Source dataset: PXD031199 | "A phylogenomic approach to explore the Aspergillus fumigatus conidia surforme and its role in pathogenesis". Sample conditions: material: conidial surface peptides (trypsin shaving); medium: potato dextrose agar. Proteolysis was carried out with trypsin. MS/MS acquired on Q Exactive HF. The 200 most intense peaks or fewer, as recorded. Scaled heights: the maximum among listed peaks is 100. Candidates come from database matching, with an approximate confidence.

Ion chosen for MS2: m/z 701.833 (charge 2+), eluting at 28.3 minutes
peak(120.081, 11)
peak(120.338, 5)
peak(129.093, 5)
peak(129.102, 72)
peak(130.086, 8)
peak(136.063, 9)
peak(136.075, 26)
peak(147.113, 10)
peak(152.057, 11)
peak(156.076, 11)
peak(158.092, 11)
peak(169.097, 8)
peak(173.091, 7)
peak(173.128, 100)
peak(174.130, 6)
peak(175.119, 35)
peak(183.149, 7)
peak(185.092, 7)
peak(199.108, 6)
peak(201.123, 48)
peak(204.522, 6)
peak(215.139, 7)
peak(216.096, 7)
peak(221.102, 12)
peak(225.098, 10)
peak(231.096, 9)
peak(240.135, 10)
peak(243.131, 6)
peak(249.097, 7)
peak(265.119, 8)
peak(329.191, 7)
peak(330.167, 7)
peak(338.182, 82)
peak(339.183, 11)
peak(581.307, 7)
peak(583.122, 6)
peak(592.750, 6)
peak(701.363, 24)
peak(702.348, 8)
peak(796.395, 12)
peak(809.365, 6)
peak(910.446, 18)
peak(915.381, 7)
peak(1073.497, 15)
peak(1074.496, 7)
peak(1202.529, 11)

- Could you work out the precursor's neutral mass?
  With 1.00728 as the proton mass, (m/z − 1.00728) × 2 = 1401.651 Da.

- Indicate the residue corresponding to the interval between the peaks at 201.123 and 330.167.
  Here the gap is 129.044, a match for glutamate (E) with its residue mass of 129.043.

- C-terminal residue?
  Residue: arginine (R).

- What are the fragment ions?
  y1 +R at 175.12 | y2 +Y at 338.18 | y4 +KD at 581.31 | y6 +SQ at 796.40 | y7 +N at 910.45 | y8 +Y at 1073.50 | y9 +E at 1202.53 | b2 +SL at 201.12 | b3 +E at 330.17 | y1-NH3 at 158.09 | a2 at 173.13 | int. SQ at 216.10 | imm. Y at 136.08 | a2 isotope at 174.13 | y2 isotope at 339.18 | y8 isotope at 1074.50

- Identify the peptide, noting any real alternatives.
  SLEYNSQKDYR, confident, 99%

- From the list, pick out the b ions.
  b2 and b3.

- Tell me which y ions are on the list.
  y1, y2, y4, y6, y7, y8 and y9.